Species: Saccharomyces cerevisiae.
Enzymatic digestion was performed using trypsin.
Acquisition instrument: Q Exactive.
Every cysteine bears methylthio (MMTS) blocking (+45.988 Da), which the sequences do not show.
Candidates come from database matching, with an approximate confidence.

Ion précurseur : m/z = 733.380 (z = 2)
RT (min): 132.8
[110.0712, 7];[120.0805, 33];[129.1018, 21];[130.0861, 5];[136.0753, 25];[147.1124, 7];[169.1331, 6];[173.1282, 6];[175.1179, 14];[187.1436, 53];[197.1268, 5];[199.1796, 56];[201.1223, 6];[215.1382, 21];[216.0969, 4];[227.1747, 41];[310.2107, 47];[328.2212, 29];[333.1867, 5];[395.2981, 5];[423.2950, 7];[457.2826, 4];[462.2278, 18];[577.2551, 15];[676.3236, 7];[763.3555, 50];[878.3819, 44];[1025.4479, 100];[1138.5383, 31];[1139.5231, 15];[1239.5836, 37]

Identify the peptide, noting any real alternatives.
LLTIFDSVDESAR [99%]

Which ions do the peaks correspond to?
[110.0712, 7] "unassigned";[120.0805, 33] "imm. F";[129.1018, 21] "unassigned";[130.0861, 5] "unassigned";[136.0753, 25] "unassigned";[147.1124, 7] "unassigned";[169.1331, 6] "unassigned";[173.1282, 6] "unassigned";[175.1179, 14] "y1";[187.1436, 53] "int. LT-CO";[197.1268, 5] "int. LT-H2O";[199.1796, 56] "a2";[201.1223, 6] "unassigned";[215.1382, 21] "int. LT";[216.0969, 4] "unassigned";[227.1747, 41] "b2";[310.2107, 47] "b3-H2O";[328.2212, 29] "b3";[333.1867, 5] "y3";[395.2981, 5] "unassigned";[423.2950, 7] "b4-H2O";[457.2826, 4] "unassigned";[462.2278, 18] "y4";[577.2551, 15] "y5";[676.3236, 7] "y6";[763.3555, 50] "y7";[878.3819, 44] "y8";[1025.4479, 100] "y9";[1138.5383, 31] "y10";[1139.5231, 15] "unassigned";[1239.5836, 37] "y11"